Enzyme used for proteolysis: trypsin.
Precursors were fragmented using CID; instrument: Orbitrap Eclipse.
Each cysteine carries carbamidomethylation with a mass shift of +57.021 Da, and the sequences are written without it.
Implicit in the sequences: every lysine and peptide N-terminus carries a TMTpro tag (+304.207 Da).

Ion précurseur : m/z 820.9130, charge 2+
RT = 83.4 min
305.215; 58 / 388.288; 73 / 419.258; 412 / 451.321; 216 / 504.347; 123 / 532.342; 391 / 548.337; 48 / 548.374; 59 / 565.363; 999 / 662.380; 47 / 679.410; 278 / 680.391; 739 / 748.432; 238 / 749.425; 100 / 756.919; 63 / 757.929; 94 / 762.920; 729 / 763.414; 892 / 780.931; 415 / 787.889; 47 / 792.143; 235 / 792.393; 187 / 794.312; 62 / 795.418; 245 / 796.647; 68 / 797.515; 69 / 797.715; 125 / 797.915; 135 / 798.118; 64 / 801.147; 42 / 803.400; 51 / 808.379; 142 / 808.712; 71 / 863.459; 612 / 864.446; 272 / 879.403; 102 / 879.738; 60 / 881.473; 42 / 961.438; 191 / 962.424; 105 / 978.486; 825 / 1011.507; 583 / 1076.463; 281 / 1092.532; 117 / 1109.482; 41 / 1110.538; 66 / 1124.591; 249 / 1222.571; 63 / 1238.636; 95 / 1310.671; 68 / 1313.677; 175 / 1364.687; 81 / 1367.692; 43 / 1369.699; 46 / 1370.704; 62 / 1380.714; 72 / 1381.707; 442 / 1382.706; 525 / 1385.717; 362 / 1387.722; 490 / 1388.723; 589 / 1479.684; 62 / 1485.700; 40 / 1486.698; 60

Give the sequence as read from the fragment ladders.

The precursor at m/z 820.9130, charge 2+, has a neutral mass of 1639.811 Da.

y series, C-terminal end first, starting from the mass of water plus a proton (19.018):
y1 451.321: +432.303 = K(+304.21)
y2 565.363: +114.042 = N
y3 680.391: +115.028 = D
y4 795.418: +115.027 = D
y5 962.424: +167.006 = S(+79.97)
y6 1109.482: +147.058 = F
y7 1222.571: +113.089 = L/I
Spacing between the final y ion and MH+: 418.25 = N with the terminal +304.21

b series (read from the N-terminus; start 1.007, a proton):
b1 419.258: +418.251 = N with the terminal +304.21
b2 532.342: +113.084 = L/I
b3 679.410: +147.068 = F
b(n) 961.438: +282.028 = an open gap
b(n) 1076.463: +115.025 = D
The gap from the last b ion to the whole peptide (MH+, less water) is 546.35, which corresponds to a gap that could be K(+304.21) + N

Result: NIFS[+79.9663]DDNK, 1639.810 Da (calculated). The masses do not tell L from I, so that choice is not read from the ladders.

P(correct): 99%
Annotation: 305.215: cleaved tag, 419.258: b1, 451.321: y1, 504.347: a2, 532.342: b2, 548.337: y2-NH3, 565.363: y2, 662.380: b3-NH3, 679.410: b3, 680.391: y3, 748.432: b4-H3PO4, 795.418: y4, 863.459: b5-H3PO4, 864.446: y5-H3PO4, 961.438: b5, 962.424: y5, 978.486: b6-H3PO4, 1011.507: y6-H3PO4, 1076.463: b6, 1092.532: b7-H3PO4, 1109.482: y6, 1124.591: y7-H3PO4, 1222.571: y7